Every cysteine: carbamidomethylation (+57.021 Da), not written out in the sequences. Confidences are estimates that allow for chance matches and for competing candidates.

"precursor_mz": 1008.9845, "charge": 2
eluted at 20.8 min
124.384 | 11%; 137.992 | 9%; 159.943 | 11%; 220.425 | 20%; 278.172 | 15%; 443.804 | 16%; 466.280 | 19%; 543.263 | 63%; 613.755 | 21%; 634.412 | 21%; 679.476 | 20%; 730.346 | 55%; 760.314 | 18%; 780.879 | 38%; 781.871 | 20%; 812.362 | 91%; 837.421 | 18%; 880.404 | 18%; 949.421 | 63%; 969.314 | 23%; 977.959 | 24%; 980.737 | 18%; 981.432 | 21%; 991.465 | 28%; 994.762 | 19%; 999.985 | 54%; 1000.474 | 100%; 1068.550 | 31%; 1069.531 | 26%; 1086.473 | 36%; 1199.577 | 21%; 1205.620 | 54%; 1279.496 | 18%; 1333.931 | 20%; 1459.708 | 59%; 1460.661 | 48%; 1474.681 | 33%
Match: SAVGAATPYLHHPGDSHSGR [probable]
PTMs: none
Chemical formula: C86H129N29O28
Calculated monoisotopic mass: 2015.9562 Da
Error: -0.9 ppm
Bond coverage: 8 of 19
Matched peaks: y5 543.263; y8 812.362; y9 949.421; y10 1086.473; y11 1199.577; y13 1459.708; y13^2 730.346; y14^2 780.879; y17^2 880.404; b11 1068.550; b12 1205.620; b15 1474.681; p-H2O^2 999.985; p-NH3^2 1000.474

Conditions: Sample conditions: run type: standard. Fragmentation was carried out by HCD. The sample consists of synthetic peptides.